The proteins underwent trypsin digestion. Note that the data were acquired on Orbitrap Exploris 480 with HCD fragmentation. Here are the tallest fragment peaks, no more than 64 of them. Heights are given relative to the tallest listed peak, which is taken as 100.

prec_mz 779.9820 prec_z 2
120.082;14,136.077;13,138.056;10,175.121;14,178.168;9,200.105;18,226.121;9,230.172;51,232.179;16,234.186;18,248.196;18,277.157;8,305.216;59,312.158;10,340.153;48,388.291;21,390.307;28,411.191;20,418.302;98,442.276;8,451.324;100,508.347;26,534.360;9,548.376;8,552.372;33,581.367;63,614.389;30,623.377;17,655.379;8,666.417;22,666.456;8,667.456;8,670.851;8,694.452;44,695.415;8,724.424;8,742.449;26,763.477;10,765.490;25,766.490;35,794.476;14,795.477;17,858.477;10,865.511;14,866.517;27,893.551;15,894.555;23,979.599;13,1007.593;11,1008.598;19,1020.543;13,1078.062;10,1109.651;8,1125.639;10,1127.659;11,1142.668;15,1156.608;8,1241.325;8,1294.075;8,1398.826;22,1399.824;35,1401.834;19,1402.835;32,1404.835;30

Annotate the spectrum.
Imm-Y = 136.077; cleaved tag = 305.216; a1 = 390.307; b1 = 418.302; y1 = 451.324; y2-18 = 534.360; y2 = 552.372; b2 = 581.367; y3 = 666.417; a3 = 666.456; b3 = 694.452; b4 = 765.490; y4 = 794.476; y5 = 865.511; b5 = 893.551; a6 = 979.599; b6 = 1007.593

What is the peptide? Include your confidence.
(+304.21)-LYLAQNTK(+304.21)
Posterior probability: 99%
Other candidates: none found

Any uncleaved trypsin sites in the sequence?
No site was missed.

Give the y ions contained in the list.
y1, y2, y3, y4 and y5.